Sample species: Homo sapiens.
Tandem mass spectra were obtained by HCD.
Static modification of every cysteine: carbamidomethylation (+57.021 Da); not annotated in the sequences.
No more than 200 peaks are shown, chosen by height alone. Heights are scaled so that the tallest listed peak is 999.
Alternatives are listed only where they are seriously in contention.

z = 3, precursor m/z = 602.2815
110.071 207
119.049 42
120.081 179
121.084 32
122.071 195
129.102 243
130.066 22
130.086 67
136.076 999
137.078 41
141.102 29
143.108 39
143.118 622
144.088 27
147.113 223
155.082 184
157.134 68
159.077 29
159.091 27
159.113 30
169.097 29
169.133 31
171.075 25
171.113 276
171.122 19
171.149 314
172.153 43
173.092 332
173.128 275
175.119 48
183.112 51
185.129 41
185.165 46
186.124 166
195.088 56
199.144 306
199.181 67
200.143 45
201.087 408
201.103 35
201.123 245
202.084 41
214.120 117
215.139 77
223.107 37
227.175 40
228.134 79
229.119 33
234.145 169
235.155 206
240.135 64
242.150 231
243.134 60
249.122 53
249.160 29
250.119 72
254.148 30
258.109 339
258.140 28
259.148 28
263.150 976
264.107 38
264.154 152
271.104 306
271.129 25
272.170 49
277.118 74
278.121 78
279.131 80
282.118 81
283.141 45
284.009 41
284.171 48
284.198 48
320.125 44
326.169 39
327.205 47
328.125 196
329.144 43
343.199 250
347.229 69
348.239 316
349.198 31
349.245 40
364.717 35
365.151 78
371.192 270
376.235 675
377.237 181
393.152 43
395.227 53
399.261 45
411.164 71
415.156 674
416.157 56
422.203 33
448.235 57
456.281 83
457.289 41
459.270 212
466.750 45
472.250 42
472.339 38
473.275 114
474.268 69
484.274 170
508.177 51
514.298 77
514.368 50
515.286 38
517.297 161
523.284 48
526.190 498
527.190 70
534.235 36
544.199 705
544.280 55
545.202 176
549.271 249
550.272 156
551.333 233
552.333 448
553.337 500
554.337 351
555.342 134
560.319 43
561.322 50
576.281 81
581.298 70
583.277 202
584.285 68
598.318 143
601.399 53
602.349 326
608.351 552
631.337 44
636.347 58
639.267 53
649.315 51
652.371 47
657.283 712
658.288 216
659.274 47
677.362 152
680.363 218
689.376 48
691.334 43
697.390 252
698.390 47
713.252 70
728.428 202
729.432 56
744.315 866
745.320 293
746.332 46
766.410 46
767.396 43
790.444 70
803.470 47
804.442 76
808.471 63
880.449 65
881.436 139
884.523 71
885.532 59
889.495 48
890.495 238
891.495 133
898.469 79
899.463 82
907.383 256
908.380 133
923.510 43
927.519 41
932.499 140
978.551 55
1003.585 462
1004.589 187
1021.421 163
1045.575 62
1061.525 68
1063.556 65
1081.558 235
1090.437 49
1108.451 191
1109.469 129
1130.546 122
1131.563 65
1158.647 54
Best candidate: AEGLINVSNYSLESGHD
Probability: 0.99
Mods: none
Chemical formula: C76H117N21O30
Calculated mass: 1803.8275 Da
Precursor mass error: -2.7 ppm
Intensity explained: 38%
Source protein: Connector enhancer of kinase suppressor of ras 1 (CNKSR1, Q969H4)
Residues: 447-463
Species: Homo sapiens
Matched peaks: 110.071 = H immonium, 136.076 = Y immonium, 137.078 = Y immonium M+1, 173.092 = a2, 201.087 = b2, 258.109 = b3, 264.107 = internal-SGH-H2O, 271.104 = y2, 282.118 = internal-SGH, 284.198 = internal-GLI, 327.205 = internal-INV, 328.125 = y3, 329.144 = y6²⁺, 343.199 = a4, 371.192 = b4, 411.164 = internal-ESGH, 415.156 = y4, 416.157 = y4 M+1, 456.281 = a5, 484.274 = b5, 526.190 = y5-H2O, 527.190 = y5-H2O M+1, 544.199 = y5, 545.202 = y5 M+1, 581.298 = b6-NH3, 598.318 = b6, 639.267 = y6-H2O, 657.283 = y6, 658.288 = y6 M+1, 680.363 = b7-NH3, 697.390 = b7, 698.390 = b7 M+1, 744.315 = y7, 745.320 = y7 M+1, 766.410 = b8-H2O, 767.396 = b8-NH3, 880.449 = b9-H2O, 881.436 = b9-NH3, 898.469 = b9, 907.383 = y8, 908.380 = y8 M+1, 1021.421 = y9, 1061.525 = b10, 1090.437 = y10-H2O, 1108.451 = y10, 1130.546 = b11-H2O